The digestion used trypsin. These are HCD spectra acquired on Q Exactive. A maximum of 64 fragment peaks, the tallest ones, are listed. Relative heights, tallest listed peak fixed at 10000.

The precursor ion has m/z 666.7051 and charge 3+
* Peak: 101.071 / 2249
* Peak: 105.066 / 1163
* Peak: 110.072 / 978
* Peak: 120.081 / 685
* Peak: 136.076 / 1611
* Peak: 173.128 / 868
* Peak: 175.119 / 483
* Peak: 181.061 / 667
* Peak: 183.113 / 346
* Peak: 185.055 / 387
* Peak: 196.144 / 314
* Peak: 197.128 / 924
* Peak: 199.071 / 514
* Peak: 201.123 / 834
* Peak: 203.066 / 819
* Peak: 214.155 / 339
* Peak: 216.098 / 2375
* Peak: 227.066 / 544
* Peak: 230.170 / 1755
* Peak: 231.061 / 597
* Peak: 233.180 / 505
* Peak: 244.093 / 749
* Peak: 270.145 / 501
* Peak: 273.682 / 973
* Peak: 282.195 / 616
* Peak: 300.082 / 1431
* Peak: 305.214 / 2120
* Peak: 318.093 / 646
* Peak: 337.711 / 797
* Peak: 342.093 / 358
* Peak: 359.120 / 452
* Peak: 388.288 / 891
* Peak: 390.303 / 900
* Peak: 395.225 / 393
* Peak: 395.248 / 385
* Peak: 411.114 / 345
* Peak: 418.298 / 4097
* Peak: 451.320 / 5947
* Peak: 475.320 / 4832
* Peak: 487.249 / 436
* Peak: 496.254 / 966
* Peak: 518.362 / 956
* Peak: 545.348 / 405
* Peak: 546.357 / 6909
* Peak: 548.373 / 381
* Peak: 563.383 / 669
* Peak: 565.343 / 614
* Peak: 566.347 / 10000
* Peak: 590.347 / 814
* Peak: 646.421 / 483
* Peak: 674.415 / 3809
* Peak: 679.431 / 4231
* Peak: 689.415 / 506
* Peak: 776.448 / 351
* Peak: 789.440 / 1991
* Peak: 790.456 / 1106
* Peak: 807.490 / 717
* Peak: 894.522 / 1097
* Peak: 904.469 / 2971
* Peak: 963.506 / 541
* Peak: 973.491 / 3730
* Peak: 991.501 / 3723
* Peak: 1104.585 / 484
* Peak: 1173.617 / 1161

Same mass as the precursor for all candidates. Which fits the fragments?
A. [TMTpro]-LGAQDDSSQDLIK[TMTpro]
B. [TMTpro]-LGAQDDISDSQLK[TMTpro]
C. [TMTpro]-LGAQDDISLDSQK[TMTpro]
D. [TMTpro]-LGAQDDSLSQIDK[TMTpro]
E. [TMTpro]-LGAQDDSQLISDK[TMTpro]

D, namely [TMTpro]-LGAQDDSLSQIDK[TMTpro]. Match counts for b and y ions: 8 for A, 9 for B, 9 for C, 13 for D and 9 for E.

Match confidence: 99%
Assignments: 451.320 y1, 566.347 y2, 679.431 y3, 807.490 y4, 894.522 y5, 418.298 b1, 475.320 b2, 546.357 b3, 674.415 b4, 789.440 b5, 904.469 b6, 991.501 b7, 1104.585 b8, 790.456 y4-NH3, 973.491 b7-H2O, 1173.617 b9-H2O, 390.303 a1, 518.362 a3, 646.421 a4, 963.506 a7, 173.128 internal-SL-CO, 183.113 internal-SL-H2O, 185.055 internal-DS-H2O, 201.123 internal-SL, 203.066 internal-DS, 216.098 internal-SQ, 231.061 internal-DD, 244.093 internal-QD, 300.082 internal-DDS-H2O, 318.093 internal-DDS, 359.120 internal-QDD, 101.071 immonium Q, 305.214 cleaved tag